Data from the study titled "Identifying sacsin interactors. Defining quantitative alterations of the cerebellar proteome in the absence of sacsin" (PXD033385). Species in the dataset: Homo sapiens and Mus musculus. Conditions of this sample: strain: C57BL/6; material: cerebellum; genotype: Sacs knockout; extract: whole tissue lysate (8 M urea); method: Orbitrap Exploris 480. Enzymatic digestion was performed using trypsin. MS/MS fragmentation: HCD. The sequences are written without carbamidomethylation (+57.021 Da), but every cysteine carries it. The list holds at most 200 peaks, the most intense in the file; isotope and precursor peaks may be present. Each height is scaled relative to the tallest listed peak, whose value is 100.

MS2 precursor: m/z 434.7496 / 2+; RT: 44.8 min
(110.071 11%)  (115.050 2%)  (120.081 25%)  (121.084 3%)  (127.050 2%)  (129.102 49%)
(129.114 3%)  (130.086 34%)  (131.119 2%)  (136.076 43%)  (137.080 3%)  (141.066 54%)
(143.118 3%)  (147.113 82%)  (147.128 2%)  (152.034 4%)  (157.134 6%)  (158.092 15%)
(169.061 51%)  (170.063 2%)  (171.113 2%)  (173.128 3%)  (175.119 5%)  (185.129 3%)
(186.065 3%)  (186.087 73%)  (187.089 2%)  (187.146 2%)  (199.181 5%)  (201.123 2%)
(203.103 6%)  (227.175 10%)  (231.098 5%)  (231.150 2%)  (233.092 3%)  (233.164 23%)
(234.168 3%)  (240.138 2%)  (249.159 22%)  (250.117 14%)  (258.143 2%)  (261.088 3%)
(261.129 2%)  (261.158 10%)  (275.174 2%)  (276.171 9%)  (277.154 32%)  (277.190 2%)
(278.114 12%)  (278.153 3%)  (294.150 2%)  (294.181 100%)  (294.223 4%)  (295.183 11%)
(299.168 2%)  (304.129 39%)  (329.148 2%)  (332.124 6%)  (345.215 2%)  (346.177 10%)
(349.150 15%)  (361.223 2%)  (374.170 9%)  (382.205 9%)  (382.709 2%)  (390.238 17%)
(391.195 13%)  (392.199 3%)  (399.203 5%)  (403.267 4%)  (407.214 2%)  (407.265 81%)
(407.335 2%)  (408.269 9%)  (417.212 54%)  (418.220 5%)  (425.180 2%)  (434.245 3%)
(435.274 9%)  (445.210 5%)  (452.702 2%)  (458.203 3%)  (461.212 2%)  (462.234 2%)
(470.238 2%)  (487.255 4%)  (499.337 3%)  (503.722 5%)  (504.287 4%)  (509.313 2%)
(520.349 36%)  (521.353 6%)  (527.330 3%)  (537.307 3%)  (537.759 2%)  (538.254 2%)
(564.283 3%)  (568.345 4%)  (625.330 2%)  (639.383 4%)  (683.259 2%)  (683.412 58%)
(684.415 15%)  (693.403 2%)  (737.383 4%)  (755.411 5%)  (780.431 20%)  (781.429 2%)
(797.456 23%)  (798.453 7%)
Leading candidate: ANYILFK
Match confidence: 0.99
Modifications: none
Molecular formula: C43H65N9O10
Calculated monoisotopic mass: 867.4854 Da
Mass error: -0.9 ppm
Measured neutral mass: 867.485 Da
Ion assignments: 120.081 imm F | 121.084 imm F iso1 | 129.102 y1-H2O | 130.086 y1-NH3 | 136.076 imm Y | 137.080 imm Y iso1 | 147.113 y1 | 158.092 a2 | 169.061 b2-NH3 | 170.063 b2-NH3 iso1 | 186.087 b2 | 187.089 b2 iso1 | 199.181 int IL-CO | 227.175 int IL | 233.164 int LF-CO | 234.168 int LF-CO iso1 | 250.117 int NY-CO | 261.158 int LF | 276.171 y2-H2O | 277.154 y2-NH3 | 278.114 int NY | 294.181 y2 | 295.183 y2 iso1 | 332.124 b3-NH3 | 349.150 b3 | 390.238 y3-NH3 | 391.195 int NYI | 392.199 int NYI iso1 | 407.265 y3 | 408.269 y3 iso1 | 445.210 b4-NH3 | 462.234 b4 | 520.349 y4 | 521.353 y4 iso1 | 537.307 int YILF | 683.412 y5 | 684.415 y5 iso1 | 780.431 y6-NH3 | 781.429 y6-NH3 iso1 | 797.456 y6 | 798.453 y6 iso1